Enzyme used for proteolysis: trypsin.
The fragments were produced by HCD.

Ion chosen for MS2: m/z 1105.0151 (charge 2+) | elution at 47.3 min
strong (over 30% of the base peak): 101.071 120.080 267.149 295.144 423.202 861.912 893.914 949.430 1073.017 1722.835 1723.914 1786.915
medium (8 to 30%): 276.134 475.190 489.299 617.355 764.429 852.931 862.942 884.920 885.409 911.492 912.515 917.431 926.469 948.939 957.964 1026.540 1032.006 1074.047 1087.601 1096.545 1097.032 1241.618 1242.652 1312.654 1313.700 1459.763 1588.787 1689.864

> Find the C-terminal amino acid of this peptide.
It is lysine (K).

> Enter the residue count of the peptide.
Its length is 17 residues.

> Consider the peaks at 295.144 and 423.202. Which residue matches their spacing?
Observed 128.058, residue mass 128.059, matched to glutamine (Q).

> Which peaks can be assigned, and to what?
489.299 y(3) +RWK
617.355 y(4) +Q
764.429 y(5) +F
911.492 y(6) +F
1026.540 y(7) +D
1241.618 y(9) +SQ
1312.654 y(10) +A
893.914 y(14)^2+
957.964 y(15)^2+ +Q
295.144 b(2) +FF
423.202 b(3) +Q
1722.835 y(14)-CH4SO
884.920 y(14)-H2O^2+
885.409 y(14)-NH3^2+
948.939 y(15)-H2O^2+
949.430 y(15)-NH3^2+
267.149 a(2)
1073.017 p-CH4SO^2+
276.134 internal FQ
475.190 internal PTEM[+15.9949]
101.071 imm. Q
120.080 imm. F

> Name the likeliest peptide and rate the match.
1. FFQPTEM[+15.9949]ASQDFFQRWK | 99%

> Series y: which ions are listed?
y3, y4, y5, y6, y7, y9, y10, y14 and y15.

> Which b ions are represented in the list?
b2 and b3.

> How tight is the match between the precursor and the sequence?
The mass error is +2.6 ppm, as the calculated m/z is 1105.0122.

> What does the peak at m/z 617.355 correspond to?
The ion y(4) accounts for m/z 617.355: the last 4 residues (QRWK), charge 1+.